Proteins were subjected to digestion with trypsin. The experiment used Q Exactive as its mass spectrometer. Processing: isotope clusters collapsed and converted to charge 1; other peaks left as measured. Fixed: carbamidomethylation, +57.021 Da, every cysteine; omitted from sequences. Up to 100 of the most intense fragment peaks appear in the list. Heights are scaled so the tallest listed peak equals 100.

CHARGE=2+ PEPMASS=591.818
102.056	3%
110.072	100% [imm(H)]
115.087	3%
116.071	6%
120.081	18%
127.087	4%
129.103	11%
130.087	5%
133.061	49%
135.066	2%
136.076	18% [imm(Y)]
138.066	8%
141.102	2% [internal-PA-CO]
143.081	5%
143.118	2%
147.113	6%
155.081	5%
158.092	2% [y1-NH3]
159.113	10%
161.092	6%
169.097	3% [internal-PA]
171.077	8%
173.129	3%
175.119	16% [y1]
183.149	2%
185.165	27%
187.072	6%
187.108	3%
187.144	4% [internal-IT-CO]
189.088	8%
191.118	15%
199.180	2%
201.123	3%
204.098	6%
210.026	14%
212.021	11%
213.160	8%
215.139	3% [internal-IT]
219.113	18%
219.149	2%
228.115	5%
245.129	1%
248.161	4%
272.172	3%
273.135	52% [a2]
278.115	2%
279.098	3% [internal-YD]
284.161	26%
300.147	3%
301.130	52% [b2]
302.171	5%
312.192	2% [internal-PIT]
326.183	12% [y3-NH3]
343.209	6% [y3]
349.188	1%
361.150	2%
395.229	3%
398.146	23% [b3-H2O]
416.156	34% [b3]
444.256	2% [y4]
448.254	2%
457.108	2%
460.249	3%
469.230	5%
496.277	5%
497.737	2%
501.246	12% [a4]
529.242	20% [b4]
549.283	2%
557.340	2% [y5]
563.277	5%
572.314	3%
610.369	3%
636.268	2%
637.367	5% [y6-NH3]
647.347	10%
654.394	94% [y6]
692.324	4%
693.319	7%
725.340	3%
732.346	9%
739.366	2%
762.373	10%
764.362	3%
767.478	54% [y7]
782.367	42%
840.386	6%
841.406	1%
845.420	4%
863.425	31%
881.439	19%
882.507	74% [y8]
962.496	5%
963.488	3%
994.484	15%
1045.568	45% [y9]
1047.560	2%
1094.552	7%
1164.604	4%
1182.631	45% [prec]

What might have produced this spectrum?
HYDIPITPAR (secure)

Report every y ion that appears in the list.
y1, y3, y4, y5, y6, y7, y8 and y9.

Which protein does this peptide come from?
Paraflagellar rod component (Tb10.6k15.0140, Q389W3), residues 178 to 187.